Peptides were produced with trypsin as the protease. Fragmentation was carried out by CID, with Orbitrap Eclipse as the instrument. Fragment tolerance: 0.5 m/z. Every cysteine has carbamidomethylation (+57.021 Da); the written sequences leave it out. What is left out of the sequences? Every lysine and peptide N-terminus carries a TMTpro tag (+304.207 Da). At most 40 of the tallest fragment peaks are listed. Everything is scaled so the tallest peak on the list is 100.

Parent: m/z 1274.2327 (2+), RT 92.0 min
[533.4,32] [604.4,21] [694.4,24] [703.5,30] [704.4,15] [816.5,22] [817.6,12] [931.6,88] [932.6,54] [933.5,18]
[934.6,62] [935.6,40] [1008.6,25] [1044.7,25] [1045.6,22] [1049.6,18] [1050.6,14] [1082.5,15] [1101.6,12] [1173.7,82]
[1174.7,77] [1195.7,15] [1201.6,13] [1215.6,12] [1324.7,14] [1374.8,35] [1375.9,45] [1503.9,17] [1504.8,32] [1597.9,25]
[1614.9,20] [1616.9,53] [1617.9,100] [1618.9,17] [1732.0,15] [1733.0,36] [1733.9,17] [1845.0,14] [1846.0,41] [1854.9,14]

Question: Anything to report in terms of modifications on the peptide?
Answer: Modifications to report: none.

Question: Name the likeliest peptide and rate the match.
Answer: LDAVLDLEVPEDEVVKR, secure, 98%

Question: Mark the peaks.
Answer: 931.6 b6; 1173.7 b8; 1174.7 b8 isotope; 934.6 y5; 932.6 b6 isotope; 1616.9 y11; 935.6 y5 isotope; 1374.8 y9; 533.4 b2; 703.5 b4; 1044.7 b7; 816.5 b5; 604.4 b3; 1049.6 y6; 1503.9 y10; 1732.0 y12; 704.4 b4 isotope; 1050.6 y6 isotope; 1845.0 y13; 817.6 b5 isotope

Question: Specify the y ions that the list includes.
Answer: y5, y6, y9, y10, y11, y12 and y13.

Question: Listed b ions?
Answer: b2, b3, b4, b5, b6, b7 and b8.